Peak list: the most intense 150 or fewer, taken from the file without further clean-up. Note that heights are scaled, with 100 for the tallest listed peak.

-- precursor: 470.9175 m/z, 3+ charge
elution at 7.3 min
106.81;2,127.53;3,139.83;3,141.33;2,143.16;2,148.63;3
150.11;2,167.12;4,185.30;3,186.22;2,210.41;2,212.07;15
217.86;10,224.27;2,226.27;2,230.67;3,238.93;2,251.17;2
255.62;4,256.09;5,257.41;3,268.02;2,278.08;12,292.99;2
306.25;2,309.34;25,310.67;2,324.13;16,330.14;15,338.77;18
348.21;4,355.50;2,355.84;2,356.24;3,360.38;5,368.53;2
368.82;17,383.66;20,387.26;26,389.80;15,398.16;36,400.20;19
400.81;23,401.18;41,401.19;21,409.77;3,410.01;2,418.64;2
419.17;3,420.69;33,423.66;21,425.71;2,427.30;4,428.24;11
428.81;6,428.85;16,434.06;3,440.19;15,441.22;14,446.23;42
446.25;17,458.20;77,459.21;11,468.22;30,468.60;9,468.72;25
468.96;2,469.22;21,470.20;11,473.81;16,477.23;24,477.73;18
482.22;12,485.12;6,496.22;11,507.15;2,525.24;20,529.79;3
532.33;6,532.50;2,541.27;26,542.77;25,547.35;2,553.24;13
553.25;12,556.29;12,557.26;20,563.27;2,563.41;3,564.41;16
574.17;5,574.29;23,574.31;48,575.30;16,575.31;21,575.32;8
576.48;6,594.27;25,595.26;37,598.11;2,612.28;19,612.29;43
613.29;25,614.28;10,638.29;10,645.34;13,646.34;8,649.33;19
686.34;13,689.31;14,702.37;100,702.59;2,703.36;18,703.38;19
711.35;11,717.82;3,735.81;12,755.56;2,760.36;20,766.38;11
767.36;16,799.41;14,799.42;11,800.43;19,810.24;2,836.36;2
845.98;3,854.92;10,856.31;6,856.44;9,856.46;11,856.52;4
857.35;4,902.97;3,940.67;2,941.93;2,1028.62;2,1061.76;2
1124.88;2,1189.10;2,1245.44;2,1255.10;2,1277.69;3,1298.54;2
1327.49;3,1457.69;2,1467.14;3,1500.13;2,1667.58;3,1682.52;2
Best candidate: SK[GG]QPGPGAQSALR (secure, 99%)
Modifications: a diglycine remnant of ubiquitin on K2
Chemical formula: C58H99N21O20
Matched intensity: 39%
Cleavages seen: 8 of 12
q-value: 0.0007
Observed mass: 1409.731 Da
Residues whose order the peaks leave open: S1-K2, S10-R13
Ions assigned:
ion	m/z
y4	446.23
y5	574.31
y6	645.34
y7	702.37
y8	799.41
y8 2+	400.20
y9	856.46
y9 2+	428.85
y10 2+	477.23
y11 2+	541.27
b2	330.14
b3	458.20
b4 2+	278.08
b5	612.29
b7	766.38
b7 2+	383.66
b8 2+	419.17
y4-H2O	428.24
y5-H2O	556.29
y5-NH3	557.26
y10-H2O 2+	468.22
b3-H2O	440.19
b5-H2O	594.27
b5-NH3	595.26
b11-H2O 2+	553.24
b3 13C	459.21
y5 13C	575.30

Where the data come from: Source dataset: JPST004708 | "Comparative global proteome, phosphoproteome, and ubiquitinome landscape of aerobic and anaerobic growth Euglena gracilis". The sample material stems from Euglena gracilis. Proteins were proteolysed with trypsin. Fragment masses are of low resolution, good to about 0.5 m/z.